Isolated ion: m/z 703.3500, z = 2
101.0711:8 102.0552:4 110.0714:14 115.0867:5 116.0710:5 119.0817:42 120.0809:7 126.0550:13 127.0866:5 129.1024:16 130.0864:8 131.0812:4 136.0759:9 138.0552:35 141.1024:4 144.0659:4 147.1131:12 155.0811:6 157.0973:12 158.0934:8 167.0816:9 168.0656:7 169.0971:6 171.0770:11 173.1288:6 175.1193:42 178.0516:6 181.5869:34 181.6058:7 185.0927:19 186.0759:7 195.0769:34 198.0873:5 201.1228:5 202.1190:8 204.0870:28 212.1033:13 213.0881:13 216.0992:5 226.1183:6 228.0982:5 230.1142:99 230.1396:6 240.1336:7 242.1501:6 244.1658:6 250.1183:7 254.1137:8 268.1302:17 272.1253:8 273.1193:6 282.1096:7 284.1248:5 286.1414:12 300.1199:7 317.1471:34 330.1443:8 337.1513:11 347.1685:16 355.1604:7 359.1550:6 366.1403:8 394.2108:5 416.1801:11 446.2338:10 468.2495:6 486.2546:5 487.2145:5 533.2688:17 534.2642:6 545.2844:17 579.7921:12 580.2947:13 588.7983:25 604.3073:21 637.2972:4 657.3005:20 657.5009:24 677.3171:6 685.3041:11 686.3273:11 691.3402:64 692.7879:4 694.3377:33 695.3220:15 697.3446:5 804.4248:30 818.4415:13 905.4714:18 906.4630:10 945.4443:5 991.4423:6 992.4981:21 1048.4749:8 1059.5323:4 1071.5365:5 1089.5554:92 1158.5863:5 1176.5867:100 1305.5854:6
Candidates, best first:
1. TQSPSTLSASVGDR - firm
Modifications: none | Chemical formula: C56H96N18O24 | Calculated monoisotopic mass: 1404.6845 Da | Error: +0.7 ppm | Share of listed intensity explained: 58% | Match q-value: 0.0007 | Neutral mass: 1404.685 Da | Specificity: one end was not made by the enzyme | Residues the ladder does not order: T1-Q2, G12-D13
Assignments: y12 1176.5867, b2 230.1142, y11 1089.5554, y7 691.3402, y1 175.1193, b3 317.1471, y8 804.4248, y12^2 588.7983, y6 604.3073, y10 992.4981, SP internal 185.0927, y9 905.4714, y5 533.2688, PST-H2O internal 268.1302, y11^2 545.2844, y3 347.1685, VG-CO internal 129.1024, b2-NH3 213.0881, b2-H2O 212.1033, y12-H2O^2 isotope 580.2947, VG internal 157.0973, PST internal 286.1414, y12-H2O^2 579.7921, y4 446.2338, SP-H2O internal 167.0816, SPS-H2O internal 254.1137, a2 202.1190, SPS internal 272.1253, y1-NH3 158.0934, y3-NH3 330.1443, Q immonium 101.0711, b3-NH3 300.1199, y2-NH3 273.1193, LS-CO internal 173.1288, SVGD internal 359.1550, LS internal 201.1228, y12-H2O 1158.5863, y11-H2O 1071.5365, QS-H2O internal 198.0873, PSTLS internal 486.2546, QS internal 216.0992, b11 1059.5323

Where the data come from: Sample organism: Homo sapiens. Sample conditions: material: sural nerve tissue, fresh frozen; extract: RIPA buffer then 8 M urea, Bullet Blender; dose: 4700 µg tissue. Protein cleavage by trypsin. Spectra were acquired by HCD fragmentation; the instrument was Orbitrap Eclipse.